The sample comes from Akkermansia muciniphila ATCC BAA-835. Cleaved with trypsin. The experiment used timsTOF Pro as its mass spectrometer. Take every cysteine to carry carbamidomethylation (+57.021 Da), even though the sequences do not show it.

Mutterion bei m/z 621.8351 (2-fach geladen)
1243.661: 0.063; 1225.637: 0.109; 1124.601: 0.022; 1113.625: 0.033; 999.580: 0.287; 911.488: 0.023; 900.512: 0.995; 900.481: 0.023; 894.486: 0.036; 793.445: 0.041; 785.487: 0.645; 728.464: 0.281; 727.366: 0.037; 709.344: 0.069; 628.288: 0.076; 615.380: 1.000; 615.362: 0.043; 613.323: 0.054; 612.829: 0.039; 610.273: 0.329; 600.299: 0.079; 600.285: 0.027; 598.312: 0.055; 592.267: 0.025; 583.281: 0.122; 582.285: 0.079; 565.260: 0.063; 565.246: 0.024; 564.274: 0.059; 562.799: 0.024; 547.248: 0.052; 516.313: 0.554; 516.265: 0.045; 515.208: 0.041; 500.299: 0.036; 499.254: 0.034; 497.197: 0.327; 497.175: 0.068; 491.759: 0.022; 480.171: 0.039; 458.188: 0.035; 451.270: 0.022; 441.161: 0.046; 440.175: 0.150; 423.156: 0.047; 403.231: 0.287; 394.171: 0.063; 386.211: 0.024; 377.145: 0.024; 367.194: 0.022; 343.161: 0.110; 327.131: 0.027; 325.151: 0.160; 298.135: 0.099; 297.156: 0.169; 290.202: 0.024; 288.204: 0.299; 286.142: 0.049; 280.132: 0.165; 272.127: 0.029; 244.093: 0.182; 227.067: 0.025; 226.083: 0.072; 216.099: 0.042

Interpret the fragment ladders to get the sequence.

The precursor's neutral mass is 1241.656 Da, given m/z 621.8351 and charge 2+.

y-ion series, C-terminus onward, starting at 19.018 (water plus a proton):
y2 288.204: +269.186 = possibly L/I + R
y3 403.231: +115.027 = D
y4 516.313: +113.082 = L/I
y5 615.380: +99.067 = V
y6 728.464: +113.084 = L/I
y7 785.487: +57.023 = G
y8 900.512: +115.025 = D
y9 999.580: +99.068 = V
y10 1113.625: +114.045 = N
From: last y ion; to: whole peptide (MH+); difference: 129.04 = E

The b ladder begins at 1.007 (a proton) and is read from the N-terminus:
b2 244.093: +243.086 = possibly D + Q, or E + N, or G + W
b3 343.161: +99.068 = V
b4 458.188: +115.027 = D
b5 515.208: +57.020 = G
b6 628.288: +113.080 = L/I
b7 727.366: +99.078 = V

So far the sequence reads ENVDGLVLD<269.186>, with masses in place of the unread parts. L is written for L/I.

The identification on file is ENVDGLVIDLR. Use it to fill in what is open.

LR weighs 269.185, for the gap of 269.186.
The peptide's calculated mass is 1241.662 Da.

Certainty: 99%
Ions assigned:
615.380 → y5
900.512 → y8
785.487 → y7
516.313 → y4
610.273 → b6-H2O
497.197 → b5-H2O
288.204 → y2
403.231 → y3
999.580 → y9
728.464 → y6
244.093 → b2
325.151 → b3-H2O
440.175 → b4-H2O
343.161 → b3
600.299 → a6
628.288 → b6
226.083 → b2-H2O
709.344 → b7-H2O
613.323 → p-NH3++
286.142 → int DGL
441.161 → b4-NH3
216.099 → a2
515.208 → b5
612.829 → p-H2O++
727.366 → b7
500.299 → y9++
458.188 → b4
1113.625 → y10
227.067 → b2-NH3